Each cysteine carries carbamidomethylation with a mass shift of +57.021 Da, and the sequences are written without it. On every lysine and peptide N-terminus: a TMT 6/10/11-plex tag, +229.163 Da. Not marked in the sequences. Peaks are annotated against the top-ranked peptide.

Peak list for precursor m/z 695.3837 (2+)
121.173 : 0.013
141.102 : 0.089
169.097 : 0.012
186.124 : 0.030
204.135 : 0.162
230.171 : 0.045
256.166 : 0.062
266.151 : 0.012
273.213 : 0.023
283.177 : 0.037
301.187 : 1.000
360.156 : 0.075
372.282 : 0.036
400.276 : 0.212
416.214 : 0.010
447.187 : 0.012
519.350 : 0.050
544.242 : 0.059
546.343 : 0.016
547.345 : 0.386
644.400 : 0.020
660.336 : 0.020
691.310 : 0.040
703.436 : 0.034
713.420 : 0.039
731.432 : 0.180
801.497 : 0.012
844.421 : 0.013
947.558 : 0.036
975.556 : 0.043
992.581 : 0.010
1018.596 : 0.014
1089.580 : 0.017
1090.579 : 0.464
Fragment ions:
- 230.171: tag ion
- 801.497: y7
Rank 1: EN[+0.9840]DFPGVILR [possible, 45%]
Measured neutral mass: 1388.753 Da

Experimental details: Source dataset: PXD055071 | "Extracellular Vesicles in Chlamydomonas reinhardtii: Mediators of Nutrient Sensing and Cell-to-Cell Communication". Origin (species): Chlamydomonas reinhardtii. Sample conditions: material: extracellular vesicles from culture medium. Proteins were digested with trypsin. Measured on Orbitrap Fusion (HCD).